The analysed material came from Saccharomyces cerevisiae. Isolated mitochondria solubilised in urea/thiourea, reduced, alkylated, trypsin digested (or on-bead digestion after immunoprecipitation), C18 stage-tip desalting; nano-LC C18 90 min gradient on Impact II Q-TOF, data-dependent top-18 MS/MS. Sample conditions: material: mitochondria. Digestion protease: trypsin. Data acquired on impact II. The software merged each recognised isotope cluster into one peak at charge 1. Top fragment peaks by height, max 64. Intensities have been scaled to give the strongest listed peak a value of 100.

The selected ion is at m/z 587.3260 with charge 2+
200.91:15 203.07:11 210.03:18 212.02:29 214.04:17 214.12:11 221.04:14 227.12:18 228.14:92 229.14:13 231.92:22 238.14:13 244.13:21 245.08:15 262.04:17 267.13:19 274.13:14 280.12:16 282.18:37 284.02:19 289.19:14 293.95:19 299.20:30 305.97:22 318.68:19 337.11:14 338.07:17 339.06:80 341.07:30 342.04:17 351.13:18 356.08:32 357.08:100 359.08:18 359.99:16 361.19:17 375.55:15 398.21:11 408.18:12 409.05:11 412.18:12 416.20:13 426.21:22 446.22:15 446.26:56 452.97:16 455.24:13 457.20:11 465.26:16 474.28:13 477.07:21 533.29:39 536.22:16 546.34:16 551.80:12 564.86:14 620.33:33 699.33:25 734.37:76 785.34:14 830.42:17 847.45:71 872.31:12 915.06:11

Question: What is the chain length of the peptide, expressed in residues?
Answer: 11 residues long.

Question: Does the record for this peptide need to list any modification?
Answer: No.

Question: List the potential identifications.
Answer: LNVINSSPTTK
Confidence in the match: 99%

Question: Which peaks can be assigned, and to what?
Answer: 228.14 (b2); 734.37 (y7); 847.45 (y8); 446.26 (y4); 533.29 (y5); 620.33 (y6); 830.42 (y8-NH3)

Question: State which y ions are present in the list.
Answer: y4, y5, y6, y7 and y8.

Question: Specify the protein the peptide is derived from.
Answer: Mitochondrial fusion and transport protein UGO1 (UGO1, Q03327), residues 50 to 60.

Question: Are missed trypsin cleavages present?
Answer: Missed cleavages: none.

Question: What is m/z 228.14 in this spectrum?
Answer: The ion observed at m/z 228.14 is b2. It represents the first 2 residues (LN), charge 1+.